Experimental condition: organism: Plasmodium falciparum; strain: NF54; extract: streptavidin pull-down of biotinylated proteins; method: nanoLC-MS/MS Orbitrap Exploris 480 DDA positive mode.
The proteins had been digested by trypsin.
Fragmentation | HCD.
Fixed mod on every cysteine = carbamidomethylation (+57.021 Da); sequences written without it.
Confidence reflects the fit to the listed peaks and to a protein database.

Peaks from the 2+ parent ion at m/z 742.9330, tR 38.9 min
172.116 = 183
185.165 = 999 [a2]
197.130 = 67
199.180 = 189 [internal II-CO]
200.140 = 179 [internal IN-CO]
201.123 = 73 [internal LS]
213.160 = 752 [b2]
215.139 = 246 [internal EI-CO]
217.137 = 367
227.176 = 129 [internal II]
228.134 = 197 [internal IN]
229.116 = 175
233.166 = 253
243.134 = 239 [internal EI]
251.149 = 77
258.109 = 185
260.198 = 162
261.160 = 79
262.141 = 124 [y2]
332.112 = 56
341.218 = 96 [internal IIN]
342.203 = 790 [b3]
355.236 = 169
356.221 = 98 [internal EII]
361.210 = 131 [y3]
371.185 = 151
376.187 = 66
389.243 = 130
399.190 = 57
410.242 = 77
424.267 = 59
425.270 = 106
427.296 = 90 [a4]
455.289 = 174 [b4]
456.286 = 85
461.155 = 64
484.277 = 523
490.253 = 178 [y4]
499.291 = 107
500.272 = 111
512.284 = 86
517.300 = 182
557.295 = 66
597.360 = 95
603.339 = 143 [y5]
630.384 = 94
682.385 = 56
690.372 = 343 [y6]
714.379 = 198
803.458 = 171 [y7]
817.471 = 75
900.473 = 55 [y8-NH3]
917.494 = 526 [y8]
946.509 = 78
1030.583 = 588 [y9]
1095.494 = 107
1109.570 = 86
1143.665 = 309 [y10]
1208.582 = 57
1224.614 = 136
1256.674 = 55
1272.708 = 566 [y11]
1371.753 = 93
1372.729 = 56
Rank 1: IVEIINLSLEVDK - secure
Elemental formula: C67H117N15O22; Mass error: +1.1 ppm; Cleavages seen: 10 of 12; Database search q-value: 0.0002; Precursor neutral mass: 1483.851 Da; Stretches of unproven order: I1-V2, D12-K13